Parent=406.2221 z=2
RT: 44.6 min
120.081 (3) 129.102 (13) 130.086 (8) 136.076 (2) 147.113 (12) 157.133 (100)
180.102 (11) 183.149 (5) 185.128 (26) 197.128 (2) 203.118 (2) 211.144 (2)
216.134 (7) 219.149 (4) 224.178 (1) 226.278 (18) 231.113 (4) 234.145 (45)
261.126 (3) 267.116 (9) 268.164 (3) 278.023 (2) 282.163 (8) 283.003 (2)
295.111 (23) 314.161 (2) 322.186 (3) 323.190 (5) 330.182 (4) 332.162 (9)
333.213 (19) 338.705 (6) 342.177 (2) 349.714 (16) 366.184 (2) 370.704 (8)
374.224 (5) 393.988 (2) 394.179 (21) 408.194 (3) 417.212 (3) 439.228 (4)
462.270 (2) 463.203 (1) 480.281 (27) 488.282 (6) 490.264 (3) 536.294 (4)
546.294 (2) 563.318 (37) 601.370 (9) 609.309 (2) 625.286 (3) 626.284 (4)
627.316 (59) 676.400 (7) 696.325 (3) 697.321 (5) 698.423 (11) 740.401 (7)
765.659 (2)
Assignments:
- y1 +K, 147.113
- y2 +S, 234.145
- y3 +V, 333.213
- y4 +F, 480.281
- y5 +M[Oxidation], 627.316
- y5(2+), 314.161
- y6 +L, 740.401
- y6(2+), 370.704
- b2 +AL, 185.128
- b3 +M[Oxidation], 332.162
- y1-H2O, 129.102
- y1-NH3, 130.086
- y2-H2O, 216.134
- y4-H2O, 462.270
- y5-CH4SO, 563.318
- y5-H2O, 609.309
- y5-CH4SO(2+), 282.163
- y6-CH4SO, 676.400
- y6-CH4SO(2+), 338.705
- b3-CH4SO, 268.164
- a2, 157.133
- precursor-CH4SO(2+), 374.224
- internal-LM[Oxidation], 261.126
- internal-M[Oxidation]F-CO, 267.116
- internal-M[Oxidation]F, 295.111
- internal-M[Oxidation]FV, 394.179
- internal-LM[Oxidation]F, 408.194
- imm F, 120.081
Proposed peptide: ALM[Oxidation]FVSK [99%]
Mods: oxidation on M3 | Formula: C37H62N8O10S | Calculated monoisotopic mass: 810.4310 Da | Mass error: -1.6 ppm | Share of listed intensity explained: 76% | Species: Chlamydomonas reinhardtii | Neutral mass: 810.430 Da | Stretches of unproven order: none

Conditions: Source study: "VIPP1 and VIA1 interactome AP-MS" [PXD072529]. The study's record names Synechocystis sp. PCC 6803 and Chlamydomonas reinhardtii. Sample conditions: extract: co-immunoprecipitation eluate, in-gel trypsin digest. Protease used: trypsin. Fragmentation: HCD.